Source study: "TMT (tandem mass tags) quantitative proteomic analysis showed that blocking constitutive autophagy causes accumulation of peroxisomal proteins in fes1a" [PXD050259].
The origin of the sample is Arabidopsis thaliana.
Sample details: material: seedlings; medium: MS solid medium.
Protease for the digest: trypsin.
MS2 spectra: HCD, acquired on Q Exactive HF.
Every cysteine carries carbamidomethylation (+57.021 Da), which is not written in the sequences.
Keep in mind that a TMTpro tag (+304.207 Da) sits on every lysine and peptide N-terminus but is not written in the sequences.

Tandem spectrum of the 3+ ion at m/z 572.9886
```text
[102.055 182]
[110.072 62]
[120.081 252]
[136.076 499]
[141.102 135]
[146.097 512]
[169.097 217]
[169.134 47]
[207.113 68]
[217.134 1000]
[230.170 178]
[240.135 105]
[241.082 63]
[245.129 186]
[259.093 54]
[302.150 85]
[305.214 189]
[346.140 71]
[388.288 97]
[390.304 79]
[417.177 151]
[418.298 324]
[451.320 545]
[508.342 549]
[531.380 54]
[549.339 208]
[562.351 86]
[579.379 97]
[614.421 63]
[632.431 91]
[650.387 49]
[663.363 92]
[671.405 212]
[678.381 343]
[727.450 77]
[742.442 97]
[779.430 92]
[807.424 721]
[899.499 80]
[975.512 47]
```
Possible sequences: {"LMEEPAAYGK": "99%"}
Calculated mass: 1715.9413 Da
Explained intensity: 58%
Backbone bonds with an ion: 8 of 9
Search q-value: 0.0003
Order taken from the database: P5-A6
Assigned peaks:
```text
[102.055 182] <imm. E>
[110.072 62] <?>
[120.081 252] <?>
[136.076 499] <imm. Y>
[141.102 135] <PA-CO internal>
[146.097 512] <?>
[169.097 217] <PA internal>
[169.134 47] <?>
[207.113 68] <?>
[217.134 1000] <?>
[230.170 178] <?>
[240.135 105] <PAA internal>
[241.082 63] <EE-H2O internal>
[245.129 186] <?>
[259.093 54] <EE internal>
[302.150 85] <?>
[305.214 189] <cleaved tag>
[346.140 71] <?>
[388.288 97] <?>
[390.304 79] <a(1)>
[417.177 151] <?>
[418.298 324] <b(1)>
[451.320 545] <y(1)>
[508.342 549] <y(2)>
[531.380 54] <?>
[549.339 208] <b(2)>
[562.351 86] <?>
[579.379 97] <?>
[614.421 63] <?>
[632.431 91] <?>
[650.387 49] <a(3)>
[663.363 92] <?>
[671.405 212] <y(3)>
[678.381 343] <b(3)>
[727.450 77] <?>
[742.442 97] <y(4)>
[779.430 92] <a(4)>
[807.424 721] <b(4)>
[899.499 80] <?>
[975.512 47] <b(6)>
```